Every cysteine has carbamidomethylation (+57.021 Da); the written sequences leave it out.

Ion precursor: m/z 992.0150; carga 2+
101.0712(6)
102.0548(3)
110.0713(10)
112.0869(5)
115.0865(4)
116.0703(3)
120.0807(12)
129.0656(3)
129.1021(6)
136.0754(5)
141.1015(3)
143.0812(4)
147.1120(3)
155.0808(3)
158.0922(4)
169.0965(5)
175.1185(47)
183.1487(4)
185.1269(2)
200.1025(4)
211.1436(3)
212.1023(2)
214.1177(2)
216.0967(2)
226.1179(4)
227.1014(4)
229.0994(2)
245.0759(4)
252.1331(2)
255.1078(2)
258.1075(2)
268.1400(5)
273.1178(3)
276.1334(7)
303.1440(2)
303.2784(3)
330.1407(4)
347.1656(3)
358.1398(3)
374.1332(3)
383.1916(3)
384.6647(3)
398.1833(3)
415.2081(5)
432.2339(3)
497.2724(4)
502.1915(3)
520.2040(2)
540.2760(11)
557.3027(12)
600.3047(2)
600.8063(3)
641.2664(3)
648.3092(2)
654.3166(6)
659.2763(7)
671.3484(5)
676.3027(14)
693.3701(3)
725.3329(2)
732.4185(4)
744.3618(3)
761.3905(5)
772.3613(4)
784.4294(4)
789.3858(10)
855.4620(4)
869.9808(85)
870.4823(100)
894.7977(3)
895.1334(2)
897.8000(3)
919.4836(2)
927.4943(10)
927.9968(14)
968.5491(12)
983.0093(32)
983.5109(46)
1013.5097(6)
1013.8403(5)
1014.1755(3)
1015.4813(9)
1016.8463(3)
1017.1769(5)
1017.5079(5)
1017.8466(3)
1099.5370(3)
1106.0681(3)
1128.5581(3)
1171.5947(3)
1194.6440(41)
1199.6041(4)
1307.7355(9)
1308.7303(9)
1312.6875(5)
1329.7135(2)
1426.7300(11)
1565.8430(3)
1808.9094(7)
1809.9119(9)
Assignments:
m/z 175.1185: y1+ +R
m/z 347.1656: y3+ +GD
m/z 557.3027: y5+ +PL
m/z 671.3484: y6+ +N
m/z 784.4294: y7+ +I
m/z 855.4620: y8+ +A
m/z 968.5491: y9+ +L
m/z 1194.6440: y11+ +PE
m/z 1307.7355: y12+ +I
m/z 732.4185: y13++ +R
m/z 869.9808: y15++ +FQ
m/z 927.4943: y16++ +D
m/z 245.0759: b2+ +ED
m/z 520.2040: b4+ +FQ
m/z 676.3027: b5+ +R
m/z 789.3858: b6+ +I
m/z 1015.4813: b8+ +PE
m/z 1128.5581: b9+ +L
m/z 1199.6041: b10+ +A
m/z 600.3047: b10++
m/z 1312.6875: b11+ +I
m/z 1426.7300: b12+ +N
m/z 1808.9094: b16+
m/z 158.0922: y1-NH3+
m/z 273.1178: y2-NH3+
m/z 330.1407: y3-NH3+
m/z 540.2760: y5-NH3+
m/z 654.3166: y6-NH3+
m/z 374.1332: b3-H2O+
m/z 502.1915: b4-H2O+
m/z 659.2763: b5-NH3+
m/z 772.3613: b6-NH3+
m/z 102.0548: a1+
m/z 648.3092: a5+
m/z 761.3905: a6+
m/z 983.0093: p-H2O++
m/z 983.5109: p-NH3++
m/z 183.1487: internal IP-CO
m/z 185.1269: internal LA
m/z 211.1436: internal IP
m/z 212.1023: internal NP
m/z 227.1014: internal PE
m/z 276.1334: internal FQ
m/z 383.1916: internal PLGD
m/z 432.2339: internal FQR
m/z 101.0712: immonium Q
m/z 112.0869: immonium R-NH3
m/z 120.0807: immonium F
m/z 600.8063: b10++ 13C
m/z 870.4823: y15++ 13C
m/z 927.9968: y16++ 13C
m/z 1308.7303: y12+ 13C
m/z 1809.9119: b16+ 13C
Likeliest peptide: EDFQRIPELAINPLGDR
Match confidence: 99%
Lower-ranked matches: none in contention
Mods: none
Explained intensity: 79%
Protein: Calcineurin B homologous protein 1 (CHP1, Q99653)
Location: 49-65
Neutral mass: 1982.015 Da

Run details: Sample from Homo sapiens. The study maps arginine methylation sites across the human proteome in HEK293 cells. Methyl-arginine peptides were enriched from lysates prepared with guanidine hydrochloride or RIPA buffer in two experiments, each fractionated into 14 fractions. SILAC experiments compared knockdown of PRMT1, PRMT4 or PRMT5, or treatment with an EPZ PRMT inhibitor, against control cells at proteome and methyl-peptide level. The sample: strain: HEK293; material: cells; extract: total proteome; method: SILAC labelling; fraction: 05. Digestion: trypsin. Ions fragmented via HCD.